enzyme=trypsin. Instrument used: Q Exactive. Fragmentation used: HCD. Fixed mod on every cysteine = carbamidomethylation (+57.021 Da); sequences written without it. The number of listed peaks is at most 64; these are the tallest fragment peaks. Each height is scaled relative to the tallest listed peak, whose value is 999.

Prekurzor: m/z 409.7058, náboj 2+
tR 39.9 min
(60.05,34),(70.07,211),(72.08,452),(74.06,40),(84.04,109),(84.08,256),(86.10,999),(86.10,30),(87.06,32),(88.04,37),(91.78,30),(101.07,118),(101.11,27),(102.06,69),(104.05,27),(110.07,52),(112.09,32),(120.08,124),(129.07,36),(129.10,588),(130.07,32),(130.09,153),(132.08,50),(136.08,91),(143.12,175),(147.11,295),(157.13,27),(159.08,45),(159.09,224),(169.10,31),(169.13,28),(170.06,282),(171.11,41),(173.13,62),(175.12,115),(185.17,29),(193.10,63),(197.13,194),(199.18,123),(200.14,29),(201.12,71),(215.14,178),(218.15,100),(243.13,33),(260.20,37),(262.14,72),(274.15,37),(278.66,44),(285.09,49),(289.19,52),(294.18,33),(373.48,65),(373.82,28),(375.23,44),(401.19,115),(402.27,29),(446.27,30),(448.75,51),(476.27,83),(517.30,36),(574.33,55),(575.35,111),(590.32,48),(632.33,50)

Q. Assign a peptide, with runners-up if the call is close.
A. WDDLAAK
How sure: almost certain

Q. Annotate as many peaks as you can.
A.
  84.08 Imm-K-NH3
  86.10 Imm-L/I
  88.04 Imm-D
  101.11 Imm-K
  129.10 y1-H2O
  130.09 y1-NH3
  147.11 y1
  159.09 Imm-W
  200.14 y2-H2O
  201.12 y2-NH3
  218.15 y2
  289.19 y3
  401.19 p-NH3^2
  402.27 y4
  517.30 y5
  632.33 y6